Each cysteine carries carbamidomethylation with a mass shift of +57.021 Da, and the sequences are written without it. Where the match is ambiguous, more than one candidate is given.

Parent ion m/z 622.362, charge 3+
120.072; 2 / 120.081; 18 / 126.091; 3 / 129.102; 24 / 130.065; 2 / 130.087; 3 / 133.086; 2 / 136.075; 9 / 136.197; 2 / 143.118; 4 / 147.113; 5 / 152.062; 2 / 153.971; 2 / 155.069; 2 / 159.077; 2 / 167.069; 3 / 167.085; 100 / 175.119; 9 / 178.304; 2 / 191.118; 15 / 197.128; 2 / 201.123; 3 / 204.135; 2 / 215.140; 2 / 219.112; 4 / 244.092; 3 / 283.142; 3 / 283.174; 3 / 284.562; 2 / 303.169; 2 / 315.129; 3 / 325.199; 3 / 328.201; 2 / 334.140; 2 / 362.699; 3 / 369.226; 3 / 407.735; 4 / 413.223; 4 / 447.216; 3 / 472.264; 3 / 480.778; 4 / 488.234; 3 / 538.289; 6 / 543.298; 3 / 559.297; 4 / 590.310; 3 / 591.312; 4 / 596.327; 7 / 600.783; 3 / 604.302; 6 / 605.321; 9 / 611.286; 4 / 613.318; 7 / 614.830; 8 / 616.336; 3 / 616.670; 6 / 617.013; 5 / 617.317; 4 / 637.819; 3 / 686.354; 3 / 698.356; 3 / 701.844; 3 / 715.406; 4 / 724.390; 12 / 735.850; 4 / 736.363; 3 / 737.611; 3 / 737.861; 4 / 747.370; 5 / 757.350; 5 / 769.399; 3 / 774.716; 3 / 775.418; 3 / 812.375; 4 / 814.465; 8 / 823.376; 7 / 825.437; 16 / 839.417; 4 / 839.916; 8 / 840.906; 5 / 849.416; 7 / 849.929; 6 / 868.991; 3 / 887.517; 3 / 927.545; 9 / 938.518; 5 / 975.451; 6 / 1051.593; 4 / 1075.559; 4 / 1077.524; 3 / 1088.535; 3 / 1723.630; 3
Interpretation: KSVTGEIVLITGAGHGIGR, 90%
Modified residues: none | Elemental formula: C81H141N25O25 | Calculated mass: 1864.0530 Da | Backbone bonds with an ion: 8 of 18 | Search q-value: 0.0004 | From protein: Estradiol 17-beta-dehydrogenase 11 (HSD17B11, Q8NBQ5) | Location: 32-50 | Taxon: Homo sapiens | Measured neutral mass: 1864.064 Da | Order not fixed by the main ion series: S2-I7, G12-A13, G14-G18
Annotated peaks: [(175.119, "y1"), (596.327, "y6"), (724.390, "y8"), (362.699, "y8++"), (825.437, "y9"), (413.223, "y9++"), (938.518, "y10"), (1051.593, "y11"), (868.991, "y18++"), (715.406, "b7"), (814.465, "b8"), (407.735, "b8++"), (927.545, "b9"), (328.201, "y3-NH3")]

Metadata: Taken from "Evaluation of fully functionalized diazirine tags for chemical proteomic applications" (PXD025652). The biological source of the sample is Homo sapiens. Proteolysis was carried out with trypsin. MS/MS on Orbitrap Fusion Lumos, fragmentation by HCD.